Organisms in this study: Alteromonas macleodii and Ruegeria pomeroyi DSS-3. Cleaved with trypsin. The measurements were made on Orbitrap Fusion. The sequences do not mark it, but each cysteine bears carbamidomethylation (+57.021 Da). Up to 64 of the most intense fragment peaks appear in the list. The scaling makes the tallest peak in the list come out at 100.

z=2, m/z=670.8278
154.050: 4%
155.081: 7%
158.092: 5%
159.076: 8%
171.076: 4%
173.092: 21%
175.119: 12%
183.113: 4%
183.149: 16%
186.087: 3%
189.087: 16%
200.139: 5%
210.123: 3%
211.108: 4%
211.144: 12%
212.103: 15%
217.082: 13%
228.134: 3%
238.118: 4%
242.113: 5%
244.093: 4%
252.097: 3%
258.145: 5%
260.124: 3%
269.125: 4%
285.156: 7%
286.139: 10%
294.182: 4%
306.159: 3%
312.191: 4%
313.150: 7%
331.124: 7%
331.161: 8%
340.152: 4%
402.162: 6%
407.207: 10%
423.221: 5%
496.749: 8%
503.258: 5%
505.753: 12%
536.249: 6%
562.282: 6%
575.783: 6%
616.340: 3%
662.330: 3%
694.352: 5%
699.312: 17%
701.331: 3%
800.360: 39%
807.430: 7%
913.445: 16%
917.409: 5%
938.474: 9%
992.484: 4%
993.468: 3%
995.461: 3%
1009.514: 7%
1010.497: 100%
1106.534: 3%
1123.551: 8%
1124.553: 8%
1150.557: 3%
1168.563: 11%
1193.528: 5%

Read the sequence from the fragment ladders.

Precursor m/z 670.8278, charge 2+, neutral mass 1339.641 Da.

Beginning at water plus a proton (19.018), read the y ions from the C-terminus:
y1 175.119: +156.101 = R
y2 306.159: +131.040 = M
y3 407.207: +101.048 = T
y4 536.249: +129.042 = E
y5 699.312: +163.063 = Y
y6 800.360: +101.048 = T
y7 913.445: +113.085 = L/I
y8 1010.497: +97.052 = P
y10 1168.563: +158.066 = a gap (could be A + S, or G + T, in either order)
Subtract the last y ion from the whole peptide (MH+): 172.09 = a gap (could be A + T, in either order)

b series, read from the N-terminus, starting from a proton (1.007):
b2 173.092: +172.085 = a gap (could be A + T, in either order)
b4 331.161: +158.069 = a gap (could be A + S, or G + T, in either order)

These singly charged ions give only part of the sequence: <gap 172.085><gap 158.069>PLTYETMR. Leu and Ile weigh the same, so both are written L.

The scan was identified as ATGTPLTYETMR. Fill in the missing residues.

172.085 Da is AT, whose residues add up to 172.085.
158.069 Da is GT, whose residues add up to 158.069.
The whole peptide comes to 1339.644 Da, against 1339.641 measured.

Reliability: 0.99
Annotation: 175.119 is y1; 306.159 is y2; 407.207 is y3; 536.249 is y4; 699.312 is y5; 800.360 is y6; 913.445 is y7; 1010.497 is y8; 505.753 is y8++; 1168.563 is y10; 173.092 is b2; 331.161 is b4; 158.092 is y1-NH3; 992.484 is y8-H2O; 993.468 is y8-NH3; 496.749 is y8-H2O++; 1150.557 is y10-H2O; 575.783 is y10-H2O++; 155.081 is b2-H2O; 212.103 is b3-H2O; 313.150 is b4-H2O; 159.076 is int TG; 183.149 is int PL-CO; 211.144 is int PL; 242.113 is int TGT-H2O; 260.124 is int TGT; 294.182 is int TPL-H2O; 312.191 is int TPL
Likely co-fragmented peptide: SENAMIRDFEK/2 at m/z 670.32, with 217.082 is b2; 331.124 is b3; 402.162 is b4; 423.221 is y3; 694.352 is y5; 807.430 is y6; 917.409 is b8; 938.474 is y7; 1009.514 is y8; 1123.551 is y9; 1193.528 is b10